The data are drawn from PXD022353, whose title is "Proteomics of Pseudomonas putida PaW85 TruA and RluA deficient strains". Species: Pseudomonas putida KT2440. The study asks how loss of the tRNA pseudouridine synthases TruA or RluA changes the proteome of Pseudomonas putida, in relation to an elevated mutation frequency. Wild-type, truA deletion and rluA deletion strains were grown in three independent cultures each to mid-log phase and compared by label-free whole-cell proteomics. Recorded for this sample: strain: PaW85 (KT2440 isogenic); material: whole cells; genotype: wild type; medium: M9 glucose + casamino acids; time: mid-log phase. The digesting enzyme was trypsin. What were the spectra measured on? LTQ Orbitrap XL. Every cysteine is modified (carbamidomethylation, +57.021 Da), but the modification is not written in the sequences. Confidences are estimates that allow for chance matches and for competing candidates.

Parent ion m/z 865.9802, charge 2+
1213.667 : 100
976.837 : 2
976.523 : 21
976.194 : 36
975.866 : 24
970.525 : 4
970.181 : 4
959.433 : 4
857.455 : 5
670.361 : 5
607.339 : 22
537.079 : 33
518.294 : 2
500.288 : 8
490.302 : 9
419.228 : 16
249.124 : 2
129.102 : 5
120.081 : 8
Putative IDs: {"FTLGVPGYLIHGSNKK": "90%"}
Mods: none
Elemental formula: C81H127N21O21
Precursor mass error: -3.3 ppm
Intensity explained: 58%
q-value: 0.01
Protein match: L,D-TPase catalytic domain-containing protein (PP_2320, Q88KH0)
Taxon: Pseudomonas putida
Neutral mass: 1729.946 Da
Stretches of unproven order: F1-T2, L3-G4, P6-I10, H11-K16
Fragment matches: 120.081 [Imm-F], 129.102 [y1-H2O], 249.124 [b2], 419.228 [b4], 490.302 [a5], 500.288 [b5-H2O], 518.294 [b5], 607.339 [y11^2+], 670.361 [y6], 857.455 [precursor-NH3^2+], 1213.667 [y11]